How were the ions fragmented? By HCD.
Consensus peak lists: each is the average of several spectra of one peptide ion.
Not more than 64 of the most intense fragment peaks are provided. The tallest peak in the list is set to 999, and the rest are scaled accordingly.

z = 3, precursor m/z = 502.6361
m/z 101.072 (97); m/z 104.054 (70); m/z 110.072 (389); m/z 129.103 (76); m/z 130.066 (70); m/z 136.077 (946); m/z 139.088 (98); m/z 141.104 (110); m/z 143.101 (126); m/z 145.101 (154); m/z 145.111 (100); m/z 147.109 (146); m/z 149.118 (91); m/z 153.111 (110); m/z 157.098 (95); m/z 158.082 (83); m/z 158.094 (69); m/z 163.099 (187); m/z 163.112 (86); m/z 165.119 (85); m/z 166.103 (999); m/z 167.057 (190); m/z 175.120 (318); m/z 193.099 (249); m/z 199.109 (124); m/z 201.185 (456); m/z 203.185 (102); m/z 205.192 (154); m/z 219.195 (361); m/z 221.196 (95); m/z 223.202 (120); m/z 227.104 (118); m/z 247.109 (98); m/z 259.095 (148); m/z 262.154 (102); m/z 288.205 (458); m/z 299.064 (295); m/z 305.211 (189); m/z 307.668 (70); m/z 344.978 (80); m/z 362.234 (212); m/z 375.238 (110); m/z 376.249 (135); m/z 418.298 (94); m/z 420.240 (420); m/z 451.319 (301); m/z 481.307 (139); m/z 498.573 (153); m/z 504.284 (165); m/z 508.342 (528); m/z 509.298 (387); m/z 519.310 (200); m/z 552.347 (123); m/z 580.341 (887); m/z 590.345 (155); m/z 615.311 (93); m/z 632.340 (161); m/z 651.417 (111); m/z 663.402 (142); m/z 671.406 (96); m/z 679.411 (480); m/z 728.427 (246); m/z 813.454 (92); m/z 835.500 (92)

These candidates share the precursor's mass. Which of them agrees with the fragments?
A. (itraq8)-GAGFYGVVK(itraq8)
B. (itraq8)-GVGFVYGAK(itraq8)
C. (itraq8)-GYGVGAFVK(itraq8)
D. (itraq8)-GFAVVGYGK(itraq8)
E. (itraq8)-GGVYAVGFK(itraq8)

Option: D; peptide: (itraq8)-GFAVVGYGK(itraq8). How many b and y ions match? 2 for A, 2 for B, 2 for C, 9 for D and 2 for E.

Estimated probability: 0.99
Peak identities:
mz,ion
451.32,y1 +K(itraq8)
508.34,y2 +G
671.41,y3 +Y
728.43,y4 +G
362.23,b1 +(itraq8)-G
509.30,b2 +F
580.34,b3 +A
679.41,b4 +V
835.50,b6 +VG
481.31,a2
552.35,a3
651.42,a4
136.08,imm. Y
305.21,whole tag